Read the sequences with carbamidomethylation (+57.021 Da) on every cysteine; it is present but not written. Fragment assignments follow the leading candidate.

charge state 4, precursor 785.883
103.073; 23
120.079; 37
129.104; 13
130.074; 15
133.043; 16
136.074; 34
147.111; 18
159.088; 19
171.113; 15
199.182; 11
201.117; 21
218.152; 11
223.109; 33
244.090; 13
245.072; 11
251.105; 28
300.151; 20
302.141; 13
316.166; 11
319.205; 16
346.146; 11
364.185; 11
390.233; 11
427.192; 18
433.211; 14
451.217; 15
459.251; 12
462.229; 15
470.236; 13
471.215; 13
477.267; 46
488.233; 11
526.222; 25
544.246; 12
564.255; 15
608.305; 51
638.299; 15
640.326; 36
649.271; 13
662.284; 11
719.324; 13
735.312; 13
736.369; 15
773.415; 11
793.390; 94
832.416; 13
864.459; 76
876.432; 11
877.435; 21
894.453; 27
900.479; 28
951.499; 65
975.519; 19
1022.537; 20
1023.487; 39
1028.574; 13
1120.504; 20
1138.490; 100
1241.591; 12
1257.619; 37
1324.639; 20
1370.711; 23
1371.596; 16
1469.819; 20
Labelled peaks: [(147.111, "y1"), (218.152, "y2"), (390.233, "y4"), (477.267, "y5"), (608.305, "y6"), (736.369, "y7"), (793.390, "y8"), (1023.487, "y10"), (1138.490, "y11"), (640.326, "b6"), (900.479, "b8"), (1257.619, "b11"), (1370.711, "b12"), (129.104, "y1-H2O"), (459.251, "y5-H2O"), (876.432, "y9-H2O"), (1120.504, "y11-H2O"), (171.113, "internal GL"), (120.079, "immonium F")]
First choice: KDPEGLFLQDNIVAEFSVDETGQMSATAK
Match confidence: 90%
Lower-ranked matches: none in contention
Modifications: none; Formula: C136H214N34O49S; Calculated mass: 3139.5020 Da; Intensity explained: 42%; Bonds covered: 13 of 28; From protein: Retinol-binding protein 4 (RBP4, P02753); Organism: Homo sapiens; Order not fixed by the main ion series: K1-L6, F7-L8, Q9-N11, V13-V18, E20-T21, A26-T27

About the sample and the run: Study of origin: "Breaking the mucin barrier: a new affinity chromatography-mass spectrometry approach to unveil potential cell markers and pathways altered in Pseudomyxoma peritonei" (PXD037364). Organisms in this study: Homo sapiens and Trypanosoma cruzi cruzi. The enzyme used for digestion was trypsin. Spectra were acquired on TripleTOF 6600.